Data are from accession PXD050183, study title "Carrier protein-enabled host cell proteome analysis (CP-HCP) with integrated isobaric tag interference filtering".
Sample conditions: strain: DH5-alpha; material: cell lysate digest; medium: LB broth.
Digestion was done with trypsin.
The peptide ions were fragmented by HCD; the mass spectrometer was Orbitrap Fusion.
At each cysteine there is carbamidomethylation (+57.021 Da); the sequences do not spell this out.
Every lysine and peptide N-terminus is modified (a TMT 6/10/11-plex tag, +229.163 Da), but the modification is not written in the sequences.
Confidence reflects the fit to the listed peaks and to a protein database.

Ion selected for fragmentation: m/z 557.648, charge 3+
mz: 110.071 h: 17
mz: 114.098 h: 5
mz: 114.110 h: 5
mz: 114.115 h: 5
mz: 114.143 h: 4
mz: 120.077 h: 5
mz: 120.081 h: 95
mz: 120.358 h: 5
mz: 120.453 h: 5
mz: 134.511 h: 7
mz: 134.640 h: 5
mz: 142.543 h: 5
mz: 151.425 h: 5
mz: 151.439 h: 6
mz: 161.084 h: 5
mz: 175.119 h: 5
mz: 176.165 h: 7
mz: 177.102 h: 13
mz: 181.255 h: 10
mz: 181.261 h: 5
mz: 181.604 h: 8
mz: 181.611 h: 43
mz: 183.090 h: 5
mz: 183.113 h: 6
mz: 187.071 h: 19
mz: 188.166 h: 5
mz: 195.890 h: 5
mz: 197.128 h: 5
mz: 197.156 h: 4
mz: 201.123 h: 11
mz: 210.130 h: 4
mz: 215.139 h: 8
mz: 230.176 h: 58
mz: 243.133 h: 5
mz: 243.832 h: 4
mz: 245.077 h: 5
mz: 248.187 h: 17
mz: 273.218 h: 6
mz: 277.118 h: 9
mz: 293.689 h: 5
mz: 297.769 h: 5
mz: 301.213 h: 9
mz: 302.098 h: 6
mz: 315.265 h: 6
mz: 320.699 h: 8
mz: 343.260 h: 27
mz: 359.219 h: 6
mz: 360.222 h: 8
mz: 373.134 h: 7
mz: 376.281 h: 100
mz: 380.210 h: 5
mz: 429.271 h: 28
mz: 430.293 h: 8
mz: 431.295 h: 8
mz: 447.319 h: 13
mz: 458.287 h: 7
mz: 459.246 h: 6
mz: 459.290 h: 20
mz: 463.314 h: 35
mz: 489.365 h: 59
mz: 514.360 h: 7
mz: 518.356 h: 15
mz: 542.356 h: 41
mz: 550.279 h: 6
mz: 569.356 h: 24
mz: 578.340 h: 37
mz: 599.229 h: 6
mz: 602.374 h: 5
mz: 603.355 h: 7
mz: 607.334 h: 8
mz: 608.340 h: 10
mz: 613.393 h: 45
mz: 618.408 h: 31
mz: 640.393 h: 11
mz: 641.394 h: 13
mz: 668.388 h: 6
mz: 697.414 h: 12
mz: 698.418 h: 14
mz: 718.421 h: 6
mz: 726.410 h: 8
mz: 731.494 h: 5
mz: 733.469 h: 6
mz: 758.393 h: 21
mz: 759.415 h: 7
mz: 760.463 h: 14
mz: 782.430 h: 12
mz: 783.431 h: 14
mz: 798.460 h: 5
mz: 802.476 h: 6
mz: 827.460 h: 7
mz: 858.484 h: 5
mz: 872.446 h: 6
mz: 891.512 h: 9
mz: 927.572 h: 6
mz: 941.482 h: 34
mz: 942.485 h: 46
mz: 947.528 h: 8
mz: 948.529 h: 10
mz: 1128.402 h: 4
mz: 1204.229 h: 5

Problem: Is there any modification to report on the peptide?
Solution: None to report.

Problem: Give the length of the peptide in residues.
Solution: 11 amino acid residues.

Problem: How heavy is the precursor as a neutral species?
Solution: 1669.922 Da, obtained as 3 × (m/z − 1.00728).

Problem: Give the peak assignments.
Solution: 376.281 = y(1), 463.314 = y(2), 578.340 = y(3), 782.430 = y(5), 301.213 = b(1), 429.271 = b(2), 542.356 = b(3), 613.393 = b(4), 760.463 = b(5), 273.218 = a(1), 514.360 = a(3), 120.081 = Imm-F

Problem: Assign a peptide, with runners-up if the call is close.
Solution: AQLAFEGFDSK
Confidence: 99%
Close rivals: nothing close

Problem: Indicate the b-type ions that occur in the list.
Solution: b1, b2, b3, b4 and b5.

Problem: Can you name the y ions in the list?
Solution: y1, y2, y3 and y5.